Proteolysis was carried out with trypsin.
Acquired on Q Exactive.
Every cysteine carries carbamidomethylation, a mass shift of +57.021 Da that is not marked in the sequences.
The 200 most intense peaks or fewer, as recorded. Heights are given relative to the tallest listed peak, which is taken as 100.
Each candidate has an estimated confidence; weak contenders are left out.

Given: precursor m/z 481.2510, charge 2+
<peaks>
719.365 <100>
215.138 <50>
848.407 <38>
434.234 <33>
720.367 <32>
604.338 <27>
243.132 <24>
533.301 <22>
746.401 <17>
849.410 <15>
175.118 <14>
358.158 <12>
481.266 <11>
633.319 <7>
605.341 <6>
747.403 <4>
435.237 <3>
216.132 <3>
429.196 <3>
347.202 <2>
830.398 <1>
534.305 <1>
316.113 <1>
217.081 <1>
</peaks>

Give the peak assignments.
y7 719.365; a2 215.138; y8 848.407; y4 434.234; y7 13C 720.367; y6 604.338; b2 243.132; y5 533.301; y8 13C 849.410; y1 175.118; b3 358.158; y6 13C 605.341; y4 13C 435.237; b4 429.196; y3 347.202; y8-H2O 830.398; y5 13C 534.305; internal-EDA 316.113

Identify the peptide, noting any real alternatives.
IEDAVSATR (confidence 99%)

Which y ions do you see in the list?
y1, y3, y4, y5, y6, y7 and y8.

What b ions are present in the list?
b2, b3 and b4.

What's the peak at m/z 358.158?
At m/z 358.158: b3, corresponding to the first 3 residues (IED), charge 1+.

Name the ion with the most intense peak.
The signal at m/z 719.365 is annotated y7: the last 7 residues (DAVSATR), charge 1+.